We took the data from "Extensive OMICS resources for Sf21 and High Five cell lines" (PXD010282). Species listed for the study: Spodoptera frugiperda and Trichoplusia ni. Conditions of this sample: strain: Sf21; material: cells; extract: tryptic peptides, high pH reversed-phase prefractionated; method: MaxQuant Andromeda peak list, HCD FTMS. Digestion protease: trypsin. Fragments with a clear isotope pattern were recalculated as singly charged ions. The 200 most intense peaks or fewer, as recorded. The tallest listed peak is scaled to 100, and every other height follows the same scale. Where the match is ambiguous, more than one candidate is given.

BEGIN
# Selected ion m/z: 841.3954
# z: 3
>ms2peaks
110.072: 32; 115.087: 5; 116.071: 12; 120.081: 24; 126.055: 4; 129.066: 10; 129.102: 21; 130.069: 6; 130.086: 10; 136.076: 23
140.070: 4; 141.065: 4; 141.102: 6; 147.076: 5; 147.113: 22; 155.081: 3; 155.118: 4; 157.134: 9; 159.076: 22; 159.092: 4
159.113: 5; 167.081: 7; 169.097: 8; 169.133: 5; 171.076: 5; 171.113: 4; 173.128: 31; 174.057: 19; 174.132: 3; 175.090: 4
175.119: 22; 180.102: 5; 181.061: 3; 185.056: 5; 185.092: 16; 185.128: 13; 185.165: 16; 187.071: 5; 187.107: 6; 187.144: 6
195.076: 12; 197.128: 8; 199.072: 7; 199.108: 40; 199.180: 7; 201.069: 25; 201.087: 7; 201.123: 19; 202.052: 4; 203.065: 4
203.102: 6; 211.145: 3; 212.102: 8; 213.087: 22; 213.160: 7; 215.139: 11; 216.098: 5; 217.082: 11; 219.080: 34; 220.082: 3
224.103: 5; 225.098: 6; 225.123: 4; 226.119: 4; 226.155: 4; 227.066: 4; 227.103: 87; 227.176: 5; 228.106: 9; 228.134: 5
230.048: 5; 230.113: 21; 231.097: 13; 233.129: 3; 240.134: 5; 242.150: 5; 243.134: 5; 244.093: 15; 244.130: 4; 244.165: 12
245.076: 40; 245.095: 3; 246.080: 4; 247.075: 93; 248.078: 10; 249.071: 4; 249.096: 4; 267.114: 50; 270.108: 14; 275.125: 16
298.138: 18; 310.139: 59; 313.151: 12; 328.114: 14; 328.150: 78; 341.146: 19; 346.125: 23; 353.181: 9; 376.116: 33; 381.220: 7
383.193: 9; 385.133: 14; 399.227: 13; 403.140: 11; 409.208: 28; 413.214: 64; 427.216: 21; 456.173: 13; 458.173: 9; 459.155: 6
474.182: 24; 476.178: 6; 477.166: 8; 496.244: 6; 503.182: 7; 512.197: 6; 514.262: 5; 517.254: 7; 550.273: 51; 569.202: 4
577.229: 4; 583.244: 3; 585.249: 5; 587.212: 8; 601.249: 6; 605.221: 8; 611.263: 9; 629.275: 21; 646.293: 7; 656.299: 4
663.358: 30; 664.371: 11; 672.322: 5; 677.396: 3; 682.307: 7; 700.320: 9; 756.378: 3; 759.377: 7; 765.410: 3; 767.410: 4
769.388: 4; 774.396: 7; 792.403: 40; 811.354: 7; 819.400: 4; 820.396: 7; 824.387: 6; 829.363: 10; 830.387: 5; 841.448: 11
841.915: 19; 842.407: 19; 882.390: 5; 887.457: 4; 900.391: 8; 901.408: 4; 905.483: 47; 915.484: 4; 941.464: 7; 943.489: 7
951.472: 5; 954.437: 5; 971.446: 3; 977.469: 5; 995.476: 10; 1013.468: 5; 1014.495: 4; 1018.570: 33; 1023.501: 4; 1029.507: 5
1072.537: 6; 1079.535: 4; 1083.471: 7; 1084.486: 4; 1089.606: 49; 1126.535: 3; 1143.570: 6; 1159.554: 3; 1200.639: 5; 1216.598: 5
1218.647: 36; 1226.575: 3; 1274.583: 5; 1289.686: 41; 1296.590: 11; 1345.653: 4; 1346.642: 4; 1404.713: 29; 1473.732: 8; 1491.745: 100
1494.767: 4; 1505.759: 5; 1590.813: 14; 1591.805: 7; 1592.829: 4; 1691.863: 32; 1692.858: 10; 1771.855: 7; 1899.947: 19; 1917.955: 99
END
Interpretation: MDETGAPETVSDAEALLELHHEK (very strong, 99%)
Formula: C106H168N28O41S; Calculated monoisotopic mass: 2521.1642 Da; Precursor mass error: +0.0 ppm; Matched intensity: 64%
Peak assignments:
m/z 1491.745: y13
m/z 1917.955: y17
m/z 247.075: b2
m/z 227.103: internal PE
m/z 328.150: internal PET
m/z 413.214: y3
m/z 310.139: internal PET-H2O
m/z 550.273: y4
m/z 1089.606: y9
m/z 905.483: y7
m/z 1289.686: y11
m/z 792.403: y6
m/z 199.108: internal PE-CO
m/z 245.076: internal DE
m/z 1218.647: y10
m/z 219.080: a2
m/z 376.116: b3
m/z 1018.570: y8
m/z 110.072: immonium H
m/z 1691.863: y15
m/z 173.128: internal TV-CO
m/z 663.358: y5
m/z 1404.713: y12
m/z 346.125: internal DET
m/z 159.076: internal TG
m/z 213.087: internal ET-H2O
m/z 147.113: y1
m/z 129.102: y1-H2O
m/z 629.275: internal PETVSD
m/z 427.216: internal PETV
m/z 230.113: internal TGA
m/z 1899.947: y17-H2O
m/z 201.123: internal TV
m/z 298.138: internal APE
m/z 275.125: internal HH
m/z 328.114: internal DET-H2O
m/z 1590.813: y14
m/z 231.097: internal ET
m/z 185.128: internal AL
m/z 215.139: internal LE-CO
m/z 217.082: internal DE-CO
m/z 248.078: b2 iso1
m/z 1692.858: y15 iso1
m/z 130.086: y1-NH3
m/z 129.066: internal GA
m/z 157.134: internal AL-CO
m/z 228.106: internal PE iso1
m/z 587.212: b6-H2O
m/z 605.221: b6
m/z 477.166: b4
m/z 169.097: internal AP
m/z 1473.732: y13-H2O
m/z 212.102: internal TGA-H2O
m/z 517.254: internal ELHH
m/z 1591.805: y14 iso1
m/z 201.087: internal AE
m/z 199.180: internal LL-CO
m/z 759.377: y21 3+
m/z 774.396: y6-H2O
m/z 459.155: b4-H2O
m/z 141.102: internal AP-CO
m/z 203.102: internal ET-CO
m/z 187.107: internal VS
m/z 227.176: internal LL
m/z 185.056: internal SD-H2O
m/z 159.113: internal VS-CO
m/z 243.134: internal LE
m/z 187.071: internal DA
m/z 1200.639: y10-H2O
m/z 141.065: internal TG-H2O
m/z 246.080: internal DE iso1
m/z 225.123: internal LE-H2O
m/z 226.119: internal GAP
m/z 203.065: internal SD
m/z 227.066: internal DE-H2O
m/z 577.229: a6
m/z 220.082: a2 iso1
m/z 174.132: internal TV-CO iso1